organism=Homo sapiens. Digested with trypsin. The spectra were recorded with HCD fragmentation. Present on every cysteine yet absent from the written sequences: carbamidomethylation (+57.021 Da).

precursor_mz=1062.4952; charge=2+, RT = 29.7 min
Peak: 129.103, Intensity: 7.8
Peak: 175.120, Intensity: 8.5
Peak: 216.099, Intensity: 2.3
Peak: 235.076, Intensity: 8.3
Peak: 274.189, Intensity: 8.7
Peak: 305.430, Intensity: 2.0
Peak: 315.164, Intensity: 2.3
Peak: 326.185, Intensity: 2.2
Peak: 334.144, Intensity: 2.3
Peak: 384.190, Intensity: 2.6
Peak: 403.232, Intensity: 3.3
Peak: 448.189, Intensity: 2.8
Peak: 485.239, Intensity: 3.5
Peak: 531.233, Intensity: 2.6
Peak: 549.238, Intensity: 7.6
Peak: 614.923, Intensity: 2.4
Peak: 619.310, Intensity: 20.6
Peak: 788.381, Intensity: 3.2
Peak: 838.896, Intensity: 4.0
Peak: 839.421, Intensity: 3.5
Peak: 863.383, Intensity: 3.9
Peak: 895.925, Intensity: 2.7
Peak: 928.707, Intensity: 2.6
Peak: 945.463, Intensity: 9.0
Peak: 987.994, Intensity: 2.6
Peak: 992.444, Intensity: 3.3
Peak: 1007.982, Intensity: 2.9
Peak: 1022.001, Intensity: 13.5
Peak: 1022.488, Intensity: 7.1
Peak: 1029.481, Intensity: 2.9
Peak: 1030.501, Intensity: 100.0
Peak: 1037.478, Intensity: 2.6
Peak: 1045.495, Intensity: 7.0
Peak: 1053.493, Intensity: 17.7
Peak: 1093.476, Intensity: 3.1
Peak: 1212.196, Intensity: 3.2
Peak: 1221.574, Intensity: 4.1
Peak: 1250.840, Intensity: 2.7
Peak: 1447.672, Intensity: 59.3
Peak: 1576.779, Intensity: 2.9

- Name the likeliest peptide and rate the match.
  #1 SM(ox)VNTKPEKTEEDSEEVR, 99%

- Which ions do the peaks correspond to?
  {"175.120": "y1", "216.099": "internal NT", "235.076": "b2", "274.189": "y2", "334.144": "b3", "384.190": "b4-CH4SO", "403.232": "y3", "448.189": "b4", "485.239": "b5-CH4SO", "531.233": "b5-H2O", "549.238": "b5", "619.310": "y5", "788.381": "y13 2+", "838.896": "y14 2+", "863.383": "y7", "895.925": "y15 2+", "945.463": "y16 2+", "1030.501": "p-CH4SO 2+", "1053.493": "p-H2O 2+", "1093.476": "y9", "1221.574": "y10", "1447.672": "y12"}